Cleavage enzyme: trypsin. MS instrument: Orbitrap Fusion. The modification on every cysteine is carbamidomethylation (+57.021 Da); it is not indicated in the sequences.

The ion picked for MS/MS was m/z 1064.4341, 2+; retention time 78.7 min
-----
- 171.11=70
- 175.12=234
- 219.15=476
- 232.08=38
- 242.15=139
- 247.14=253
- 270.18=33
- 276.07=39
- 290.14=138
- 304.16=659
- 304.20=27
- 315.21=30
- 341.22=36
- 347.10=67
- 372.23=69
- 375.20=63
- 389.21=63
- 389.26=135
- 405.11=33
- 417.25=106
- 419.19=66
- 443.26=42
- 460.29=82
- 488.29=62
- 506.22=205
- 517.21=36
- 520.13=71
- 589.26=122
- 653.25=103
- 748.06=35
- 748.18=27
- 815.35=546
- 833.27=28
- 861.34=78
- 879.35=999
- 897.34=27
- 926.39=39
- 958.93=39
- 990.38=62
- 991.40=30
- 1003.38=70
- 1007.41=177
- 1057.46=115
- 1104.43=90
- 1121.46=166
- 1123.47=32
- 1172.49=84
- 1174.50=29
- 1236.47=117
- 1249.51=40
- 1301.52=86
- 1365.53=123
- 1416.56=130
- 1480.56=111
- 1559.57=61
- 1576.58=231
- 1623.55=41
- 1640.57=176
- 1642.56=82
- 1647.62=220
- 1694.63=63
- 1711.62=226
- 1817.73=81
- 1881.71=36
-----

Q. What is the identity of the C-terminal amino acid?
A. Arginine, written R.

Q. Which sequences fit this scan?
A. FVGLACDEDNQPEM(+15.99)SEDR, 0.99

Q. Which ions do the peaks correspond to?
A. {"171.11": "int. GL", "175.12": "y1", "219.15": "a2", "232.08": "int. AC", "242.15": "int. GLA", "247.14": "b2", "270.18": "int. VGL", "276.07": "int. CD", "290.14": "y2", "304.16": "b3", "341.22": "int. VGLA", "347.10": "int. ACD", "405.11": "int. CDE", "417.25": "b4", "419.19": "y3", "460.29": "a5", "488.29": "b5", "506.22": "y4", "520.13": "int. CDED", "589.26": "y5-CH4SO", "653.25": "y5", "815.35": "y7-CH4SO", "861.34": "y7-H2O", "879.35": "y7", "990.38": "y8-NH3", "1007.41": "b9", "1057.46": "y9-CH4SO", "1104.43": "b10-NH3", "1121.46": "b10", "1236.47": "y10", "1249.51": "b11", "1301.52": "y11-CH4SO", "1365.53": "y11", "1480.56": "y12", "1576.58": "y13-CH4SO", "1623.55": "y13-NH3", "1640.57": "y13", "1647.62": "y14-CH4SO", "1711.62": "y14", "1817.73": "y16-CH4SO", "1881.71": "y16"}